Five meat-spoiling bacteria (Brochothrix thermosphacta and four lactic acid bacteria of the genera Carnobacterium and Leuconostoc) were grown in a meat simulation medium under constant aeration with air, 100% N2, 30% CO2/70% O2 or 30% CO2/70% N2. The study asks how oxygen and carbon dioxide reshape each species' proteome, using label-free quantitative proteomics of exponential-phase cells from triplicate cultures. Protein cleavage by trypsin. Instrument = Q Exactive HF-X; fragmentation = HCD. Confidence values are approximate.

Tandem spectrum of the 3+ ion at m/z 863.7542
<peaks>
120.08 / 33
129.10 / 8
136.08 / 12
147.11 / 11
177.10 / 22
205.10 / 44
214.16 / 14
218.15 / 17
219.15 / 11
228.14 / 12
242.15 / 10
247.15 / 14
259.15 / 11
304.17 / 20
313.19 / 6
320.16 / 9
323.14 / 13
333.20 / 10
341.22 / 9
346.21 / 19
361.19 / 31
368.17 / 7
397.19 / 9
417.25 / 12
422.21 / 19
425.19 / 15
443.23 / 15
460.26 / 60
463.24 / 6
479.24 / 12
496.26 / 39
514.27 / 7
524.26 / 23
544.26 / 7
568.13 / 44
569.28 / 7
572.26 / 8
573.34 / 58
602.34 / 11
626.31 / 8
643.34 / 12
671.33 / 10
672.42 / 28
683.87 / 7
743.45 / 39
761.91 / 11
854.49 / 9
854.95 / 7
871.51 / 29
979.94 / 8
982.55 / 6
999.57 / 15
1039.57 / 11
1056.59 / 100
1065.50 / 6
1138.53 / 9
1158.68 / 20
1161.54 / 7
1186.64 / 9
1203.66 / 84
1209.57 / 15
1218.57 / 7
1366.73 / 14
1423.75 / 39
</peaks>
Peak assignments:
* 120.08 = imm. F
* 129.10 = y1-18
* 147.11 = y1
* 443.23 = b4
* 496.26 = b5-18
* 514.27 = b5
* 979.94 = y19-18^2
* 1138.53 = y22-18^2
* 1161.54 = y10
* 1218.57 = y11
Best match: [-17.0265]-QIAFAVVGDGEAETGPSMTSWHSTK
Match confidence: tentative
Other possibilities: nothing close
Probable co-eluting peptide: GFVGYFGQQAVINQAK [z=2] - b2 205.10, y2 218.15, b3 304.17, b4 361.19, y4 460.26, b5 524.26, y5 573.34, b6 671.33, y7 743.45, y8 871.51, y9 999.57, y10 1056.59, y11 1203.66, y12 1366.73, y13 1423.75